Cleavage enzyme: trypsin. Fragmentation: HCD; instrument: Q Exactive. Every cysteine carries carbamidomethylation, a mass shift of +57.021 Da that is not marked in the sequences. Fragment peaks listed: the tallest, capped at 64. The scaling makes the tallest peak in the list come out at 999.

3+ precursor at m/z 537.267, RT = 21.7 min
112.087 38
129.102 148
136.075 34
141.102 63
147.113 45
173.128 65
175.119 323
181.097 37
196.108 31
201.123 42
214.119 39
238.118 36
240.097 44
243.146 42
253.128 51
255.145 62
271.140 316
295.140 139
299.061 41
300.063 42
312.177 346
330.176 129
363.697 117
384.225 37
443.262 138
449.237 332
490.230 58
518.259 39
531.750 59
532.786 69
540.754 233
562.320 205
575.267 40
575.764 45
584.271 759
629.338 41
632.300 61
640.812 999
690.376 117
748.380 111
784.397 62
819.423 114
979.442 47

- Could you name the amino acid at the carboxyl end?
  R = arginine.

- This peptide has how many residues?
  Its length is 12 residues.

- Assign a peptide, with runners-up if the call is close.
  SK[+114.0429]LSTCEQLHHR (high)

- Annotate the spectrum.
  [(175.12, "y1"), (312.18, "y2"), (449.24, "y3"), (562.32, "y4"), (690.38, "y5"), (819.42, "y6"), (490.23, "y7++"), (540.75, "y8++"), (584.27, "y9++"), (640.81, "y10++"), (330.18, "b2"), (443.26, "b3"), (531.75, "y8-H2O++"), (575.27, "y9-H2O++"), (632.30, "y10-NH3++"), (173.13, "internal-LS-CO"), (201.12, "internal-LS"), (112.09, "imm. R-NH3"), (575.76, "y9-H2O++ isotope")]

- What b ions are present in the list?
  b2 and b3.

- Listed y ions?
  y1, y2, y3, y4, y5, y6, y7, y8, y9 and y10.